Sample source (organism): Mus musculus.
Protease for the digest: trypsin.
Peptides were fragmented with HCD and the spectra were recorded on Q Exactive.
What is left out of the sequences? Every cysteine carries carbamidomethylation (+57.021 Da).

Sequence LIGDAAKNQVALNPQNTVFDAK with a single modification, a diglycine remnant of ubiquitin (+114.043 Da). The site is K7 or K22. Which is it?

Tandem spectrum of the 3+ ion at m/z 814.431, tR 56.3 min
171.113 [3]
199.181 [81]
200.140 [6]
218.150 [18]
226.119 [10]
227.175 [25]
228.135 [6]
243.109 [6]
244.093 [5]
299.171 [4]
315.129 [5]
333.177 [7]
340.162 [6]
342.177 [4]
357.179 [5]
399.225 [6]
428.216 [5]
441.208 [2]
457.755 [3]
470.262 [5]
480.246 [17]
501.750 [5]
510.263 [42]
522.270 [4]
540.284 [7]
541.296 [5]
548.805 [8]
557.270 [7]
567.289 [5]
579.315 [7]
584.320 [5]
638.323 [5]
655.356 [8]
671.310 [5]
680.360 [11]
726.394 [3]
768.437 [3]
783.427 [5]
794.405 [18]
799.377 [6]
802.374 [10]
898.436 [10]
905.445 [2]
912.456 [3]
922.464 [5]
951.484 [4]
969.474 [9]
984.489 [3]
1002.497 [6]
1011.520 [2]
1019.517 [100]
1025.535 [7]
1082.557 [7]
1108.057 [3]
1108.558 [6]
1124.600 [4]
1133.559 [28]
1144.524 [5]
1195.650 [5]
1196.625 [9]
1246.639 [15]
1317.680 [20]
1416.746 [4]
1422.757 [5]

Modification site K7, peptide LIGDAAK[+114.0429]NQVALNPQNTVFDAK. When tested against y9(2+) at 510.263, y9 at 1019.517 and y12 at 1317.680, the placement at K7 holds and the placement at K22 does not.

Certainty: 0.99
Explained peaks: 171.113 (internal-IG) | 199.181 (a2) | 200.140 (y2-18) | 218.150 (y2) | 226.119 (internal-PQ) | 227.175 (b2) | 228.135 (internal-QV) | 243.109 (internal-NQ) | 244.093 (internal-GDA) | 299.171 (internal-QVA) | 315.129 (internal-GDAA) | 333.177 (y3) | 340.162 (internal-NPQ) | 342.177 (internal-NQV) | 357.179 (internal-IGDA) | 399.225 (b4) | 441.208 (internal-PQNT) | 470.262 (b5) | 480.246 (y4) | 501.750 (y9-17(2+)) | 510.263 (y9(2+)) | 541.296 (b6) | 567.289 (y10(2+)) | 579.315 (y5) | 680.360 (y6) | 783.427 (b7) | 794.405 (y7) | 905.445 (y8-17) | 922.464 (y8) | 1002.497 (y9-17) | 1019.517 (y9) | 1025.535 (b9) | 1108.057 (y20(2+)) | 1108.558 (y20(2+) 13C) | 1124.600 (b10) | 1133.559 (y10) | 1195.650 (b11) | 1246.639 (y11) | 1317.680 (y12) | 1416.746 (y13) | 1422.757 (b13)